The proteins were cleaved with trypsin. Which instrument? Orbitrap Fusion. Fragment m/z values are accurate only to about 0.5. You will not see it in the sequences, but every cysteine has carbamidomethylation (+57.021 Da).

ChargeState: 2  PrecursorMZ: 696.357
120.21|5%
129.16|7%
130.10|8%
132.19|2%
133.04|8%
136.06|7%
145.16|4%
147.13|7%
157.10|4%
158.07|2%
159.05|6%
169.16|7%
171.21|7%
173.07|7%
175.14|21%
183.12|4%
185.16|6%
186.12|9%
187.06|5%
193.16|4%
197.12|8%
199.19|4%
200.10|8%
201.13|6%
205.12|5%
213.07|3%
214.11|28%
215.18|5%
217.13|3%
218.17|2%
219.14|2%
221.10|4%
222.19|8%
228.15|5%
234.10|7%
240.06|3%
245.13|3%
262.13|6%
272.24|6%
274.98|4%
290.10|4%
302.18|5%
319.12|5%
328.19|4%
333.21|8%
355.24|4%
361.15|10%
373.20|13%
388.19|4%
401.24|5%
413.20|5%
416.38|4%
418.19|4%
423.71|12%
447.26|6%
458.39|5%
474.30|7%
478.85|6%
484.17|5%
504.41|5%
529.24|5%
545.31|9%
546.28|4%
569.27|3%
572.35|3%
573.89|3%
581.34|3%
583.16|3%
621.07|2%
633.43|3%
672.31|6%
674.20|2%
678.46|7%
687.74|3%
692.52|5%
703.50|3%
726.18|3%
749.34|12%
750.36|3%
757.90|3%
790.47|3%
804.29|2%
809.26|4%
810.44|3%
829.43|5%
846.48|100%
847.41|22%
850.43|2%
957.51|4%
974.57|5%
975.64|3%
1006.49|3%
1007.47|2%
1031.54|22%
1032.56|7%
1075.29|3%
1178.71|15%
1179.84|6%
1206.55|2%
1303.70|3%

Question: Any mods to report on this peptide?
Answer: No, nothing to report.

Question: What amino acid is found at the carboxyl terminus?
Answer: Arginine, symbol R.

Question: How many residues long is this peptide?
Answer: Number of residues: 13.

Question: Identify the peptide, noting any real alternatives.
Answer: VNFGQPGFAIADR - 0.99

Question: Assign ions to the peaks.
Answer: y1 175.14 | y2 290.10 | y4 474.30 | y5 545.31 | y7 749.34 | y8 846.48 | y8^2 423.71 | y9 974.57 | y11 1178.71 | b2 214.11 | b4 418.19 | b5 546.28 | y1-18 157.10 | y9-17 957.51 | b2-17 197.12 | b4-17 401.24 | b5-17 529.24 | a2 186.12 | a3 333.21 | a7 672.31 | y3 or b3 361.15 | y10 or b10 1031.54 | imm. F 120.21 | y7 13C 750.36 | y9 13C 975.64 | y11 13C 1179.84